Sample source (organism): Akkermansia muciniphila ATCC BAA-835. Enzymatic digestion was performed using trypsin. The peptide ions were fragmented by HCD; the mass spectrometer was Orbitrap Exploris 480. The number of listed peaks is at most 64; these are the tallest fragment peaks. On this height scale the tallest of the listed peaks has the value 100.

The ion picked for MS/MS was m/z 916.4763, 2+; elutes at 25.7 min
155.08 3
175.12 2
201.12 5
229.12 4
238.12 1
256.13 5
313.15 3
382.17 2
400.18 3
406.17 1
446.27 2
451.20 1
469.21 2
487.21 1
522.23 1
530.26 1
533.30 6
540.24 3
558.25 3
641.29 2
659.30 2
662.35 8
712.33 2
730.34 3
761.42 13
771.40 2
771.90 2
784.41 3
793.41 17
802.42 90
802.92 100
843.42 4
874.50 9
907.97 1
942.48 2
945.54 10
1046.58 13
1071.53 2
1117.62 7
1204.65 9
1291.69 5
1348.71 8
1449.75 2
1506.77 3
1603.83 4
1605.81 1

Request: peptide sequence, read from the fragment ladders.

The precursor appears at m/z 916.4763 with charge 2+; its neutral mass is 1830.938 Da.

y ladder (C-terminus first), start = water + proton (19.018):
y1 175.12: +156.10 = R
y 446.27: +271.15 = an open gap
y 533.30: +87.03 = S
y 662.35: +129.05 = E
y 761.42: +99.07 = V
y 874.50: +113.08 = L/I
y 945.54: +71.04 = A
y 1046.58: +101.04 = T
y 1117.62: +71.04 = A
y 1204.65: +87.03 = S
y 1291.69: +87.04 = S
y 1348.71: +57.02 = G
y 1449.75: +101.04 = T
y 1506.77: +57.02 = G
y 1603.83: +97.06 = P
From the last y ion up to MH+: 228.12 = a gap (could be D + L/I, or E + V, in either order)

b ions read from the N-terminal end; the starting point is a proton (1.007):
b2 229.12: +228.11 = a gap (could be D + L/I, or E + V, or M + P, in either order)
b 1071.53: +842.41 = an open gap

That gives {228.11}PGTGSSATALVES{271.15}R; these steps do not settle the rest. L stands for leucine or isoleucine, which have the same mass.

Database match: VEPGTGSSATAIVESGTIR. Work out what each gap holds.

228.11 = VE (calculated 228.111)
271.15 = GTI (calculated 271.153)
Its calculated mass is 1830.932 Da, and the precursor gives 1830.938.

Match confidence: almost certain, 99%
Annotated peaks: internal PG at 155.08; y1 at 175.12; a2 at 201.12; b2 at 229.12; internal PGT-H2O at 238.12; internal PGT at 256.13; internal PGTG at 313.15; internal PGTGS at 400.18; y4 at 446.27; internal PGTGSS at 487.21; y5 at 533.30; y6 at 662.35; y7 at 761.42; y17-H2O 2+ at 793.41; y17 2+ at 802.42; y17 2+ M+1 at 802.92; y8 at 874.50; y9 at 945.54; y10 at 1046.58; b12 at 1071.53; y11 at 1117.62; y12 at 1204.65; y13 at 1291.69; y14 at 1348.71; y15 at 1449.75; y16 at 1506.77; y17 at 1603.83